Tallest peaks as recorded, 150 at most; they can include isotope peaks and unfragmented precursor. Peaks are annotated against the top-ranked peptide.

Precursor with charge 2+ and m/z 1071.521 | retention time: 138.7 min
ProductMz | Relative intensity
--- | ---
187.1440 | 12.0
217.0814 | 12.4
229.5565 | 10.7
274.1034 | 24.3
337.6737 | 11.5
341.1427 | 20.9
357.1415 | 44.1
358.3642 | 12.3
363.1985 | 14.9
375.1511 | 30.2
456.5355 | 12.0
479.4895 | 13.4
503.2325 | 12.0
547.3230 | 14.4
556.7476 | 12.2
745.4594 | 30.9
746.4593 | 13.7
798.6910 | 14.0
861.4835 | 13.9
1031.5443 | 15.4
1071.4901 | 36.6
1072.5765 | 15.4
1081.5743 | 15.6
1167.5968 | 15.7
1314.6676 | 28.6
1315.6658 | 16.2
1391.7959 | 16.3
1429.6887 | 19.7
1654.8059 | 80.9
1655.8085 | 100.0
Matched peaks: 217.0814 is int(DT) | 274.1034 is b3 | 341.1427 is int(PQD) | 357.1415 is b4-H2O | 363.1985 is y3 | 375.1511 is b4 | 547.3230 is y5 | 745.4594 is y7 | 746.4593 is y7 iso1 | 1167.5968 is y11 | 1314.6676 is y12 | 1315.6658 is y12 iso1 | 1429.6887 is y13 | 1654.8059 is y15 | 1655.8085 is y15 iso1
Peptide: TGDTIPQDFSGYDVVAITSR, probability 0.90
Chemical formula: C93H144N24O34
Theoretical neutral mass: 2141.0277 Da
Explained intensity: 68%
Cleavages seen: 9 of 19
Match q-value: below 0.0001
From protein: Bacteriochlorophyllide d C-12(1)-methyltransferase (bchR, Q8KCU0)
Measured neutral mass: 2141.027 Da
Residues the ladder does not order: T1-D3, P6-Q7, S10-D13, A16-I17, T18-R20

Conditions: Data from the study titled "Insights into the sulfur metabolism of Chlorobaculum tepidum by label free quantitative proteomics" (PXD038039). Taxon: Chlorobaculum tepidum TLS. Sample details: material: whole cell lysate; time: 40 hours post incubation. Protease: trypsin. Fragmentation technique: HCD.